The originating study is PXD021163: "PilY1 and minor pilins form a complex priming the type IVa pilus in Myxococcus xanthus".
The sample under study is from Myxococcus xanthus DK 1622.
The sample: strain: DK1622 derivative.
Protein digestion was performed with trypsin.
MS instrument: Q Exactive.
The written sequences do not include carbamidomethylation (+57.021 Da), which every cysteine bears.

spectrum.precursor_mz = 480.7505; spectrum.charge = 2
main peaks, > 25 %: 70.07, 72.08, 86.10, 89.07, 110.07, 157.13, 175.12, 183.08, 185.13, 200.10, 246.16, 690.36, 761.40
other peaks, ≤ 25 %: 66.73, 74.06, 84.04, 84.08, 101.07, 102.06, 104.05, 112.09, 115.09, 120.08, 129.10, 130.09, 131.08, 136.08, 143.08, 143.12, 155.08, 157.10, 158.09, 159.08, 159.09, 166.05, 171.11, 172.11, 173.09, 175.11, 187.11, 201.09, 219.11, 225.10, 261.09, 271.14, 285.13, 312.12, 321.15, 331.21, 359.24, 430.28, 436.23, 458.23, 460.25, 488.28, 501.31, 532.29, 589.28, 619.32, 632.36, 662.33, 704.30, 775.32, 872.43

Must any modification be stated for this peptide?
No, there is none to report.

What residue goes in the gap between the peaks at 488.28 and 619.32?
Delta = 131.04; match: methionine (M) (residue mass 131.04).

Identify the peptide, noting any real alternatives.
AQAAMELAR
Confidence: near certain

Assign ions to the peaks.
84.04	immonium E-H2O
86.10	immonium L/I
101.07	immonium Q
102.06	immonium E
104.05	immonium M
112.09	immonium R-NH3
115.09	internal AA-CO
143.08	internal AA
157.13	internal LA-CO
158.09	y1-NH3+
172.11	a2+
175.12	y1+
183.08	b2-NH3+
185.13	internal LA
200.10	b2+
246.16	y2+
261.09	internal ME
271.14	b3+
359.24	y3+
436.23	y8-H2O++
488.28	y4+
619.32	y5+
690.36	y6+
761.40	y7+
872.43	y8-NH3+

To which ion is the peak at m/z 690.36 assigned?
m/z 690.36: y6+, the last 6 residues (AMELAR), charge 1+.

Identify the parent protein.
Methyl accepting chemotaxis protein (mcp, Q1D8X3), residues 449 to 457.

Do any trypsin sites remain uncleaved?
Missed cleavages: none.